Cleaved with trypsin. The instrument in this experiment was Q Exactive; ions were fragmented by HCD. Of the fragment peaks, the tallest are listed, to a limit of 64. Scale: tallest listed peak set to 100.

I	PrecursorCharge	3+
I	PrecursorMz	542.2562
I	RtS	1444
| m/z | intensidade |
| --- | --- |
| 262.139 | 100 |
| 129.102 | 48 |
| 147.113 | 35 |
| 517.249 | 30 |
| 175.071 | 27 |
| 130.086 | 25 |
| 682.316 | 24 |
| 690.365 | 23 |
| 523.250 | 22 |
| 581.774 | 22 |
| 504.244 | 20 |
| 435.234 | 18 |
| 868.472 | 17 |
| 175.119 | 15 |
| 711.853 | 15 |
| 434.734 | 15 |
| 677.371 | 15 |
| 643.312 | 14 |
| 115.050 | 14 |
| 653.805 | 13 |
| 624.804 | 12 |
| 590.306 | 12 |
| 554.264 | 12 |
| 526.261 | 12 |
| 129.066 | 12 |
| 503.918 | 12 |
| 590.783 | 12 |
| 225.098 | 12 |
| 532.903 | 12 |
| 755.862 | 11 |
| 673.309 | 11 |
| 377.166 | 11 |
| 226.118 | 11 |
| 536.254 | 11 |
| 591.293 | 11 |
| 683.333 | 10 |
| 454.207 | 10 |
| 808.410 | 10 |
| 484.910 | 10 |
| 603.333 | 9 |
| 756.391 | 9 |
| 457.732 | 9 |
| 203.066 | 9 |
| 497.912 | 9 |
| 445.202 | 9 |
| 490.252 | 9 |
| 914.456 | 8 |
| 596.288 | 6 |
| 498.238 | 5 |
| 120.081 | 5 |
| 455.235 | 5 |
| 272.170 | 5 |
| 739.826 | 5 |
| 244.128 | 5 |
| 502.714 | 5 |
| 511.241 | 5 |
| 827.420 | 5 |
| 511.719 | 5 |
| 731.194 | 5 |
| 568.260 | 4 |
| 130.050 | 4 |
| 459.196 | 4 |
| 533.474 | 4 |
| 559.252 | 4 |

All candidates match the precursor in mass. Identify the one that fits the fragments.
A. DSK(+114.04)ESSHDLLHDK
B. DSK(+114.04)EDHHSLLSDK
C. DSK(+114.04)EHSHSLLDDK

The answer is DSK(+114.04)EHSHSLLDDK, option C. Matched b and y ions stand at 9 for A, 9 for B and 19 for C.

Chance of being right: 99%
Explained peaks: 129.102 [y1-H2O], 130.086 [y1-NH3], 147.113 [y1], 175.071 [a2], 203.066 [b2], 225.098 [int. HS], 244.128 [y2-H2O], 262.139 [y2], 377.166 [y3], 445.202 [b3], 457.732 [y8(2+)], 459.196 [b7-H2O(2+)], 490.252 [y4], 502.714 [b8-H2O(2+)], 503.918 [y12(3+)], 511.719 [b8(2+)], 526.261 [y9(2+)], 536.254 [parent-H2O(3+)], 559.252 [b9-H2O(2+)], 568.260 [b9(2+)], 581.774 [y10-H2O(2+)], 590.783 [y10(2+)], 603.333 [y5], 624.804 [b10(2+)], 673.309 [b11-H2O(2+)], 682.316 [b11(2+)], 690.365 [y6], 711.853 [y11(2+)], 739.826 [b12(2+)], 827.420 [y7], 914.456 [y8]